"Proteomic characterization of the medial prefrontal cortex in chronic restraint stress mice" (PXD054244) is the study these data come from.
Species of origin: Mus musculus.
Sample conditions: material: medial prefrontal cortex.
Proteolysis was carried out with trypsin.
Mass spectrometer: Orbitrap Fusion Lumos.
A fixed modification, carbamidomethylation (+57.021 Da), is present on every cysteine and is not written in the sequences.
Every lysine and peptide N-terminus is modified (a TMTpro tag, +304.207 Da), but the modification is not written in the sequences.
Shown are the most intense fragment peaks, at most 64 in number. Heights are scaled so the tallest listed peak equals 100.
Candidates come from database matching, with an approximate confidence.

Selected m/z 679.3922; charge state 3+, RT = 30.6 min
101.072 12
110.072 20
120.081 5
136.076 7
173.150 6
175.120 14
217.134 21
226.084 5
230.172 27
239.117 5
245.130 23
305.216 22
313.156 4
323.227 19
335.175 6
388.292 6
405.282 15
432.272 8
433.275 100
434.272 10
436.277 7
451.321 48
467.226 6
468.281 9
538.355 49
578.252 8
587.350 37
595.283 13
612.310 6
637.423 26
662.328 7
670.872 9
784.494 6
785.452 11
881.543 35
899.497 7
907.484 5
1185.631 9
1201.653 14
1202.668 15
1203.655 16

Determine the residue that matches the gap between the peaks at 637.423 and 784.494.
Taking the difference yields 147.071, in agreement with phenylalanine (F), residue mass 147.068.

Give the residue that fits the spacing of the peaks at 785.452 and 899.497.
Observed 114.045, residue mass 114.043, matched to asparagine (N).

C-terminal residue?
It is lysine (K).

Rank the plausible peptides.
QPGPTNQQPFVSK, probable, 90%

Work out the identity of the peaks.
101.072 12 imm. Q
110.072 20 ?
120.081 5 imm. F
136.076 7 ?
173.150 6 ?
175.120 14 ?
217.134 21 int. PF-CO
226.084 5 ?
230.172 27 ?
239.117 5 ?
245.130 23 int. PF
305.216 22 whole tag
313.156 4 ?
323.227 19 ?
335.175 6 ?
388.292 6 ?
405.282 15 a1
432.272 8 y5-H2O^2
433.275 100 b1
434.272 10 ?
436.277 7 ?
451.321 48 y1
467.226 6 int. PGPTN
468.281 9 ?
538.355 49 y2
578.252 8 ?
587.350 37 b3
595.283 13 int. PGPTNQ
612.310 6 ?
637.423 26 y3
662.328 7 ?
670.872 9 ?
784.494 6 y4
785.452 11 b5
881.543 35 y5
899.497 7 b6
907.484 5 ?
1185.631 9 ?
1201.653 14 ?
1202.668 15 ?
1203.655 16 ?

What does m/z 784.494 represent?
It is y4 at m/z 784.494: the last 4 residues (FVSK), charge 1+.